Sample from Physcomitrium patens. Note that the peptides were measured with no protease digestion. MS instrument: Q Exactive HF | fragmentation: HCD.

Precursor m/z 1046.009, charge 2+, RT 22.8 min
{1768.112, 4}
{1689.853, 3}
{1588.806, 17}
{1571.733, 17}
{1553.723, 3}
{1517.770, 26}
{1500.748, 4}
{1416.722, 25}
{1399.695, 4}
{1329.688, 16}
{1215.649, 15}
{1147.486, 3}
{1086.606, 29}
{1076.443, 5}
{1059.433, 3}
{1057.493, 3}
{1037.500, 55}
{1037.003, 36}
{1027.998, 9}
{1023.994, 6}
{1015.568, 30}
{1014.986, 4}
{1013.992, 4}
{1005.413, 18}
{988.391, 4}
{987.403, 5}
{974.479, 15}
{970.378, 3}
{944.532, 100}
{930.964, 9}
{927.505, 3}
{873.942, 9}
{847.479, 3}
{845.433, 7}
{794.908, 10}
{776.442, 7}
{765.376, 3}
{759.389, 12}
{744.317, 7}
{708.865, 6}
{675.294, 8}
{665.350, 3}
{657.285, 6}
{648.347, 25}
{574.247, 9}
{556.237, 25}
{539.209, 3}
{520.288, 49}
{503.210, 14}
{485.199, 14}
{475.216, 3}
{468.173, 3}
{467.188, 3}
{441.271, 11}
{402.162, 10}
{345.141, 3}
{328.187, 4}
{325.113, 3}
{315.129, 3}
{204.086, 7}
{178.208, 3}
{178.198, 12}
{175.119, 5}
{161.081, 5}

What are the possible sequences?
[Acetyl]-TSNGTATSNEAAPAKQPTFR
Probability correct: 0.99

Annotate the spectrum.
ion	m/z
y1	175.119
int(NEA)	315.129
b3	345.141
b4	402.162
a5	475.216
b5-H2O	485.199
b5	503.210
y4	520.288
b6-H2O	556.237
b6	574.247
y5	648.347
b7-H2O	657.285
y12 2+	665.350
b7	675.294
y13 2+	708.865
b8-H2O	744.317
y14 2+	759.389
y6	776.442
y15 2+	794.908
y16 2+	845.433
y7	847.479
y17 2+	873.942
y8-NH3	927.505
y18 2+	930.964
y8	944.532
y19 2+	974.479
b10-H2O	987.403
b10-NH3	988.391
b10	1005.413
y9	1015.568
p-H2O 2+	1037.003
p-NH3 2+	1037.500
b11	1076.443
y10	1086.606
b12	1147.486
y11	1215.649
y12	1329.688
y13-NH3	1399.695
y13	1416.722
y14-NH3	1500.748
y14	1517.770
b16-H2O	1553.723
b16	1571.733
y15	1588.806
y16	1689.853

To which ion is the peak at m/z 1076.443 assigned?
Assignment for m/z 1076.443: b11, i.e. the first 11 residues (TSNGTATSNEA), charge 1+.

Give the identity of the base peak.
Assignment for m/z 944.532: y8, i.e. the last 8 residues (PAKQPTFR), charge 1+.

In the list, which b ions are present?
b3, b4, b5, b6, b7, b10, b11, b12 and b16.